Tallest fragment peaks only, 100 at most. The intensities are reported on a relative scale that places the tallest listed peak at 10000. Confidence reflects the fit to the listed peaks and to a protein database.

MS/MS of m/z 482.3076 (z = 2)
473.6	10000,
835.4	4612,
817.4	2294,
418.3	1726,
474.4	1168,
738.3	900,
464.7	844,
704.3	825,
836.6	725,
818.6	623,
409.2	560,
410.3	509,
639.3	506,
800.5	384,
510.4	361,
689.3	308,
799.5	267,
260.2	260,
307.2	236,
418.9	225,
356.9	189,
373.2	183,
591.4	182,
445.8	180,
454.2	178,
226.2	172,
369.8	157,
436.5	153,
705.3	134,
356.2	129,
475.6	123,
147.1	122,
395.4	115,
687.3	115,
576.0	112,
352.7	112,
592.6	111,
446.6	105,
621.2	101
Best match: KPVEHLLK, 99%
Elemental formula: C45H78N12O11
Error: +9.7 ppm
Explained intensity: 79%
Cleavages seen: 6 of 7
Species: Oryza sativa
Order taken from the database: H5-L6
Identified fragments: 473.6 [precursor-H2O 2+], 835.4 [y7], 817.4 [b7], 418.3 [y7 2+], 738.3 [y6], 704.3 [b6], 836.6 [y7 iso1], 818.6 [b7 iso1], 639.3 [y5], 800.5 [b7-NH3], 510.4 [y4], 799.5 [b7-H2O], 260.2 [y2], 307.2 [b3-H2O], 705.3 [b6 iso1]

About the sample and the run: The sample was sourced from Oryza sativa. Experimental condition: material: undifferentiated cultured cells; extract: tryptic digest; fraction: IEF fraction 5. Peptides were produced with trypsin as the protease. What were the spectra measured on? LTQ Orbitrap. Fragments were measured at unit resolution, so match them within 0.5 m/z.